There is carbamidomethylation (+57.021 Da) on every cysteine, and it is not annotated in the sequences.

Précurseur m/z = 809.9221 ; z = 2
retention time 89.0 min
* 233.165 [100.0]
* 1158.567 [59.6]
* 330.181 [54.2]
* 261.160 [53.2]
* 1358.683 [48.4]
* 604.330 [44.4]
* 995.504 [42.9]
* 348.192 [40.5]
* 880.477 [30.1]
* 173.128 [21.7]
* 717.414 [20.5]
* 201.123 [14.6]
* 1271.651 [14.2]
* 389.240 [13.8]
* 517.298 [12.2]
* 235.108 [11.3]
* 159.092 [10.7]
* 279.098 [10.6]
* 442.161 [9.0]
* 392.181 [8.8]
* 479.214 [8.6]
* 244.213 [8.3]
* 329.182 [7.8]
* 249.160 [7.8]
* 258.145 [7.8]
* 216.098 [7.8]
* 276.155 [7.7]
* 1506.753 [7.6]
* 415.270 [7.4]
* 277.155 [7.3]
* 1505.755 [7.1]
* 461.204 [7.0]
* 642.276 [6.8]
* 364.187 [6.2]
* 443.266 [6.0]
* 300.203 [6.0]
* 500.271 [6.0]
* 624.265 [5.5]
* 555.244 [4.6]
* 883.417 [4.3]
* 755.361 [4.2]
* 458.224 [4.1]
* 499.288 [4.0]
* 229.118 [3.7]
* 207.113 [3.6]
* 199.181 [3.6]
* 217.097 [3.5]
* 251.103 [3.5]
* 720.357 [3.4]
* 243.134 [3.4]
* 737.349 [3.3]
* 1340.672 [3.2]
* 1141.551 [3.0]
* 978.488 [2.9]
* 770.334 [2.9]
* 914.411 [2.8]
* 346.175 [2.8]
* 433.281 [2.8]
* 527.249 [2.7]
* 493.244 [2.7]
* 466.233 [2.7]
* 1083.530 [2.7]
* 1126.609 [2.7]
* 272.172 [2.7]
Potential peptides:
1. IFSLYDYLSQLEK 99%
Formula: C77H115N15O23
Calculated monoisotopic mass: 1617.8290 Da
Mass error: +0.4 ppm
Share of listed intensity explained: 88%
Cleavages seen: 11 of 12
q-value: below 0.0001
Protein: Cullin, putative (EHI_148160, C4LSY6)
Protein's organism: Entamoeba histolytica
Observed mass: 1617.830 Da
Annotation:
* 233.165 = a(2)+
* 1158.567 = y(9)+
* 330.181 = b(3)-H2O+
* 261.160 = b(2)+
* 1358.683 = y(11)+
* 604.330 = y(5)+
* 995.504 = y(8)+
* 348.192 = b(3)+
* 880.477 = y(7)+
* 173.128 = int. SL-CO
* 717.414 = y(6)+
* 201.123 = int. SL
* 1271.651 = y(10)+
* 389.240 = y(3)+
* 517.298 = y(4)+
* 235.108 = int. FS
* 279.098 = int. YD
* 442.161 = int. YDY
* 392.181 = int. LYD
* 479.214 = int. SLYD
* 329.182 = int. LSQ
* 249.160 = int. LY-CO
* 258.145 = y(2)-H2O+
* 216.098 = int. SQ
* 276.155 = y(2)+
* 1506.753 = y(12)+ 13C
* 277.155 = int. LY
* 1505.755 = y(12)+
* 364.187 = int. SLY
* 443.266 = b(4)-H2O+
* 500.271 = y(4)-NH3+
* 555.244 = int. LYDY
* 458.224 = int. SQLE
* 499.288 = y(4)-H2O+
* 207.113 = int. FS-CO
* 217.097 = int. FS-H2O
* 251.103 = int. YD-CO
* 243.134 = int. LE
* 1340.672 = y(11)-H2O+
* 1141.551 = y(9)-NH3+
* 346.175 = int. SLY-H2O

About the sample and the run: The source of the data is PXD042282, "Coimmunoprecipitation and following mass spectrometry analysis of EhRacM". The material is from Entamoeba histolytica HM-1:IMSS. Sample conditions: strain: HM-1:IMSS; material: trophozoites; genotype: empty vector (pEhEx-HA mock); treatment: DSP crosslinking; medium: BIS medium; extract: anti-HA co-immunoprecipitation eluate. Digestion: trypsin. Recorded on Orbitrap Fusion Lumos.